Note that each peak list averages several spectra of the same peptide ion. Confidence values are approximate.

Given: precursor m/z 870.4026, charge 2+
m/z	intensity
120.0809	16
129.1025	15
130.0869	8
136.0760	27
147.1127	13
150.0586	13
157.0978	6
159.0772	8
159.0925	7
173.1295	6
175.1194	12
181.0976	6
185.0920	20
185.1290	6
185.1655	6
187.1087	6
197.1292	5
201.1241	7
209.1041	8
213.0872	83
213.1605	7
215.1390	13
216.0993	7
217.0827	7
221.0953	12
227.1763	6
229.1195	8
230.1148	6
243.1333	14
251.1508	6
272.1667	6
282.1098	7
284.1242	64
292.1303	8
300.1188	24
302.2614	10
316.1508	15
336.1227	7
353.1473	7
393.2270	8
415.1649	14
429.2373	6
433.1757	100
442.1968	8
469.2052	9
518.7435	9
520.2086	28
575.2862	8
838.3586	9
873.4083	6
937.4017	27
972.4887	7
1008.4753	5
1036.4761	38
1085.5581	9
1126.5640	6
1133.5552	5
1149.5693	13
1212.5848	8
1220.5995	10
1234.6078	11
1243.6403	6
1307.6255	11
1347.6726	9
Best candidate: KGEM[Oxidation]NFDVVIASPDAM (prob. 99%)
Modified residues: oxidation on M4
Intensity explained: 50%
From protein: Large ribosomal subunit protein uL1 (rplA, P0A7L0)
Taxon: Escherichia coli
Residues whose order the peaks leave open: K1-V8
Peak identities: 150.0586 y1; 221.0953 y2; 336.1227 y3; 433.1757 y4; 520.2086 y5; 937.4017 b8; 469.2052 b8 2+; 1036.4761 b9; 518.7435 b9 2+; 1149.5693 b10; 575.2862 b10 2+; 1220.5995 b11; 1307.6255 b12; 415.1649 y4-H2O; 873.4083 b8-CH4SO; 972.4887 b9-CH4SO; 1085.5581 b10-CH4SO; 1243.6403 b12-CH4SO; 1008.4753 a9; 282.1098 internal-SPD-H2O; 284.1242 internal-PDA; 300.1188 internal-SPD; 120.0809 imm(F)

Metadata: Organism(s): Escherichia coli. Fragment ions were generated by HCD.